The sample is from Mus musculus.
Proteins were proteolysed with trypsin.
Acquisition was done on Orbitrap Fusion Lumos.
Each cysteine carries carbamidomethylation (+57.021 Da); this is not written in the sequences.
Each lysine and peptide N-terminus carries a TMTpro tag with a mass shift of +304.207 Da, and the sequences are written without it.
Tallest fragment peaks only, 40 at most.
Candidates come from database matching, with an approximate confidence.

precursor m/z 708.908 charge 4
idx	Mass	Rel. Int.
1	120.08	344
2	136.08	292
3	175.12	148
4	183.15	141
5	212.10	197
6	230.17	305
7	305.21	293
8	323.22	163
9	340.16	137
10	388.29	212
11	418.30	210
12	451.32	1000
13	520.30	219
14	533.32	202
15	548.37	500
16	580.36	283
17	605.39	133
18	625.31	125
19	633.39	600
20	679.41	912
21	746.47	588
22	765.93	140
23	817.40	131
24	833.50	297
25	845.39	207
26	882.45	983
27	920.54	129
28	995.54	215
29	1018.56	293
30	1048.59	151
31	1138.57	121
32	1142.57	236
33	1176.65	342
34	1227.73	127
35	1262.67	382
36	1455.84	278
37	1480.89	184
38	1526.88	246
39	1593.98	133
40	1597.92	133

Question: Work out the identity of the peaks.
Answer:
cleaved tag: 305.21
int. PNQ: 340.16
y1: 451.32
b2: 520.30
a3: 605.39
b3: 633.39
y3: 679.41
b4: 746.47
b5: 833.50
b6: 920.54
y6: 1018.56
b7: 1048.59
b8: 1176.65

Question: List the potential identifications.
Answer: TNILSSQQVIVDVLPNQPMK
Confidence in the match: confident